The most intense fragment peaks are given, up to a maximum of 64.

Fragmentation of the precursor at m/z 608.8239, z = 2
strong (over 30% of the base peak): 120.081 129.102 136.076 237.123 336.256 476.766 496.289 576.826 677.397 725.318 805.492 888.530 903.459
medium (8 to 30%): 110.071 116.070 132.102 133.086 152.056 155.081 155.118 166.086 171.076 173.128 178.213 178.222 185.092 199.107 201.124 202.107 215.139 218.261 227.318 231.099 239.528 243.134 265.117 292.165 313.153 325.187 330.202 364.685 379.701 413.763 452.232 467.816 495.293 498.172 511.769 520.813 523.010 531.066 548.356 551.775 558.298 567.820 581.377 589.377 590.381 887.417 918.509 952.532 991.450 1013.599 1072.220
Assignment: TYM[Oxidation]KEILRF, probability 99%
Modified residues: oxidation on M3
Formula: C56H89N13O15S
Theoretical neutral mass: 1215.6322 Da
From protein: Sialin (SLC17A5, Q9NRA2)
Protein's organism: Homo sapiens
Assigned peaks: y1 +F = 166.086, y4 +ILR = 548.356, y5 +E = 677.397, y6 +K = 805.492, y7 +M[Oxidation] = 952.532, y7^2 = 476.766, y8^2 +Y = 558.298, b2 +TY = 265.117, y7-CH4SO = 888.530, a2 = 237.123, parent-CH4SO^2 = 576.826, imm. F = 120.081, imm. Y = 136.076

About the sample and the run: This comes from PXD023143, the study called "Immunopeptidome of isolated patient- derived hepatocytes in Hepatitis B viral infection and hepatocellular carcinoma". Sample: Homo sapiens. The sample: extract: HLA-I bound peptides (immunoprecipitation). Protease digestion: not performed. The spectra come from Orbitrap Fusion Lumos, and fragmentation was by HCD.